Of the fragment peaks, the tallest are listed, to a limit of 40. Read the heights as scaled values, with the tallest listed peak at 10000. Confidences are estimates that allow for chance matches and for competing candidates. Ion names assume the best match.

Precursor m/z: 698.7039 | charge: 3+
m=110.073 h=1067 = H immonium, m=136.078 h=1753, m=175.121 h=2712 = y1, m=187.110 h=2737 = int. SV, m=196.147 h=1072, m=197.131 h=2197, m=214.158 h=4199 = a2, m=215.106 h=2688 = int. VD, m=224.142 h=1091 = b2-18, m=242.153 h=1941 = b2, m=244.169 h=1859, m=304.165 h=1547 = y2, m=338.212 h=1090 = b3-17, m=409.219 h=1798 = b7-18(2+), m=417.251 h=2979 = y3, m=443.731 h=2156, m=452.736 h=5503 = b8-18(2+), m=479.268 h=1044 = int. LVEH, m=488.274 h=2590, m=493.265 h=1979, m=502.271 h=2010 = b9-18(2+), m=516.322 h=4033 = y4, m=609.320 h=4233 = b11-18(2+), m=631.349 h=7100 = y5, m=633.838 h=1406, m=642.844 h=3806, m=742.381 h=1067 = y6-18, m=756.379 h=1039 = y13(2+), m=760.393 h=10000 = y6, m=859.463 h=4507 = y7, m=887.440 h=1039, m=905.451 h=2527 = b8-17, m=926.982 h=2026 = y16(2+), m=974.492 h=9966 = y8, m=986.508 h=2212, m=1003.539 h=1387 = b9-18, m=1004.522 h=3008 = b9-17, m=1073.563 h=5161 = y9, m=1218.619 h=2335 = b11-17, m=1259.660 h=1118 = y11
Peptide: QLLVEHDSVVDVEDVLER
Confidence in the match: very strong
Mods: none
Monoisotopic mass: 2093.0641 Da
Matched intensity: 81%
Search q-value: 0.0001
Observed mass: 2093.090 Da

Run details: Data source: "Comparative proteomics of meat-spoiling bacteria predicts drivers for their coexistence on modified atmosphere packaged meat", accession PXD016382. The proteins had been digested by trypsin. Spectra were acquired by HCD fragmentation; the instrument was Q Exactive HF-X.